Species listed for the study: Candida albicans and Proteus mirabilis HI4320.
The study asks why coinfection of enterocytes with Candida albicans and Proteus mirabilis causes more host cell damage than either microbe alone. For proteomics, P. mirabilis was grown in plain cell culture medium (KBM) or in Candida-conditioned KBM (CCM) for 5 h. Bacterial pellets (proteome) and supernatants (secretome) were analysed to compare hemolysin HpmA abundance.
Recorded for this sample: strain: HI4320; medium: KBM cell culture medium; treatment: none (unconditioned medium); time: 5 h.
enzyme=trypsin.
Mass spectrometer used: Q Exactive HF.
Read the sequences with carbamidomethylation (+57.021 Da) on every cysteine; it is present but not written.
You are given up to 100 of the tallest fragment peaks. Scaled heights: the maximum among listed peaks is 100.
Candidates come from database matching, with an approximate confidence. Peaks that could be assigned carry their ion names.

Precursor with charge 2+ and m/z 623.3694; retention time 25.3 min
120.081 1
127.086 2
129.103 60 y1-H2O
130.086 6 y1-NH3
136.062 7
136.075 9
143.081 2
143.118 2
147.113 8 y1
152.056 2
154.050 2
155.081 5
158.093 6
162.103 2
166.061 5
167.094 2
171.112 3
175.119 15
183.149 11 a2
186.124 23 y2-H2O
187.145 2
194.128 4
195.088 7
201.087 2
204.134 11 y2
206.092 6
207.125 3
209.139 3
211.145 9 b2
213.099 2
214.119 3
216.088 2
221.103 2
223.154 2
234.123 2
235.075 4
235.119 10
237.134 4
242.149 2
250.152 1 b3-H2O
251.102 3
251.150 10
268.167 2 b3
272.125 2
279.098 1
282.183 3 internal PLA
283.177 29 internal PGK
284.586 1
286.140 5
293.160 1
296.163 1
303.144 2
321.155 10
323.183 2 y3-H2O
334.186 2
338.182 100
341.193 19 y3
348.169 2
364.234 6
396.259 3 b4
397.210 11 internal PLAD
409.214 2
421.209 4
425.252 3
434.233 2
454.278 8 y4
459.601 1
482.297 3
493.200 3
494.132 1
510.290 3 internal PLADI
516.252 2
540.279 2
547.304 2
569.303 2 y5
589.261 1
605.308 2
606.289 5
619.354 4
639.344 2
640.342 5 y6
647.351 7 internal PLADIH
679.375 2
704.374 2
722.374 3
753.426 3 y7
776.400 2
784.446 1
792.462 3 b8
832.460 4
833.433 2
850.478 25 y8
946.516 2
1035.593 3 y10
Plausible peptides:
  LPGKPLADIHGK (confidence 99%)
Modified residues: none
Molecular formula: C57H96N16O15
Mass error: +0.1 ppm
Matched intensity: 44%
Bonds covered: 10 of 11
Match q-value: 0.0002
Protein: 3-deoxy-manno-octulosonate cytidylyltransferase (kdsB, B4ET34)
Neutral mass: 1244.724 Da
Order not fixed by the main ion series: L1-P2